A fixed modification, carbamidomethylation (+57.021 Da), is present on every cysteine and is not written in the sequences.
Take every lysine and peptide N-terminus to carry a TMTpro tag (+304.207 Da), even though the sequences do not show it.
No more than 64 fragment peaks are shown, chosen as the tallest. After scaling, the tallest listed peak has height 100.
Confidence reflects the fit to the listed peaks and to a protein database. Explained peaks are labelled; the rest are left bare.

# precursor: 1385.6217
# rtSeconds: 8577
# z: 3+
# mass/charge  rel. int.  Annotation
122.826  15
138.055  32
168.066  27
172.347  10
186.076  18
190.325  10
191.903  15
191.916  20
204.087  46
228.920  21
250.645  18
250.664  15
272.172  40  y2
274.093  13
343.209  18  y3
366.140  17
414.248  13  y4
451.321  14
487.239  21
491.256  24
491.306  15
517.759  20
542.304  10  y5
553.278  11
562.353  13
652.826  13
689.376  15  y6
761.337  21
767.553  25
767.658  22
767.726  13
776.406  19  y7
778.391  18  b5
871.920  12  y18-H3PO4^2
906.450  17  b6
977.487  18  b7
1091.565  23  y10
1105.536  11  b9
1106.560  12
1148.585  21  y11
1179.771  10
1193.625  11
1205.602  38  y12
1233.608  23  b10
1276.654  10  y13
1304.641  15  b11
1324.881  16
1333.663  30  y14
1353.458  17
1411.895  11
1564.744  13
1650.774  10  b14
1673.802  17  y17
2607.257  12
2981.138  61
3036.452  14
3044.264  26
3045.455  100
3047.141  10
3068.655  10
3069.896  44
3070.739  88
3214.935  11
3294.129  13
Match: EDAGTQAGAQACVSVAVS(ph)PMS(ph)PQDGAGGPAFSFQAAPR
Match confidence: 0.95
Could also be: none found
Molecular formula: C163[13C]7H267N47[15N]2O64P2S2 | Calculated monoisotopic mass: 4153.8237 Da | Explained intensity: 28% | Bond coverage: 19 of 37 | Source protein: G protein-regulated inducer of neurite outgrowth 1 (Gprin1, Q3UNH4) | Location: 724-761 | Organism: Mus musculus | Residues whose order the peaks leave open: E1-T5, G8-A9, C12-S14, V15-S21, P22-D24, P29-F31, P37-R38

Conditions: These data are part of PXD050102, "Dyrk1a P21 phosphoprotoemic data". Source organism: Mus musculus. Whole brains snap-frozen, trypsin-digested, fractionated by solid-phase extraction; phosphopeptides enriched by site-specific antibody immunoaffinity (protein A beads); LC-MS/MS on Orbitrap Fusion. Sample details: material: whole brain; time: postnatal day 21; extract: phosphopeptide immunoaffinity enrichment. The protease used was trypsin. Acquisition: HCD on Orbitrap Fusion.